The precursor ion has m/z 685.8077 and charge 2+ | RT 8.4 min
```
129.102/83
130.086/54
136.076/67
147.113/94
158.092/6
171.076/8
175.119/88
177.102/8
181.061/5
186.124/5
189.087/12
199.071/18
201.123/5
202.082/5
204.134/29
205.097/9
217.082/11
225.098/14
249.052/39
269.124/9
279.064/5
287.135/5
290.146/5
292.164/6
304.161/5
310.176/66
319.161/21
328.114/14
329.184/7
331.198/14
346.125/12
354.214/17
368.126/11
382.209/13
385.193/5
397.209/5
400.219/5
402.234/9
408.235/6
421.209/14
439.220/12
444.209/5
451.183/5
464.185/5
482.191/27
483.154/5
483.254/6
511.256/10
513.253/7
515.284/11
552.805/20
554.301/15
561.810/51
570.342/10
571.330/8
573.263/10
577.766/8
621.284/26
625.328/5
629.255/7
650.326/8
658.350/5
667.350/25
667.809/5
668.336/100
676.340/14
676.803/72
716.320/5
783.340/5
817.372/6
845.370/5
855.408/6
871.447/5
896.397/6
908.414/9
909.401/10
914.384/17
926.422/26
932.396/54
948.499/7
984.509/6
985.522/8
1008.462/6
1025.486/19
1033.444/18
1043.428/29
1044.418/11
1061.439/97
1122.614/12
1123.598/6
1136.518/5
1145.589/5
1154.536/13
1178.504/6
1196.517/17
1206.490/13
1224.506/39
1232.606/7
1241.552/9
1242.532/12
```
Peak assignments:
147.113 y1+ +K
310.176 y2+ +Y
439.220 y3+ +E
926.422 y7+
1025.486 y8+ +V
513.253 y8++
1154.536 y9+ +E
577.766 y9++
1241.552 y10+ +S
621.284 y10++
217.082 b2+ +ES
346.125 b3+ +E
817.372 b7+
932.396 b8+ +D
1061.439 b9+ +E
1224.506 b10+ +Y
129.102 y1-H2O+
130.086 y1-NH3+
292.164 y2-H2O+
421.209 y3-H2O+
908.414 y7-H2O+
909.401 y7-NH3+
1008.462 y8-NH3+
1136.518 y9-H2O+
199.071 b2-H2O+
328.114 b3-H2O+
914.384 b8-H2O+
1043.428 b9-H2O+
1044.418 b9-NH3+
1206.490 b10-H2O+
189.087 a2+
1033.444 a9+
676.803 precursor-H2O++
136.076 imm. Y
Proposed sequence: ESEVSREDEYK
Assignment confidence: confident, 99%
Molecular formula: C56H87N15O25 | Calculated monoisotopic mass: 1369.5998 Da | Precursor error: +0.8 ppm | Observed mass: 1369.601 Da

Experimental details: Sample details: strain: H9c2. The proteins were cleaved with trypsin. The experiment used HCD for fragmentation.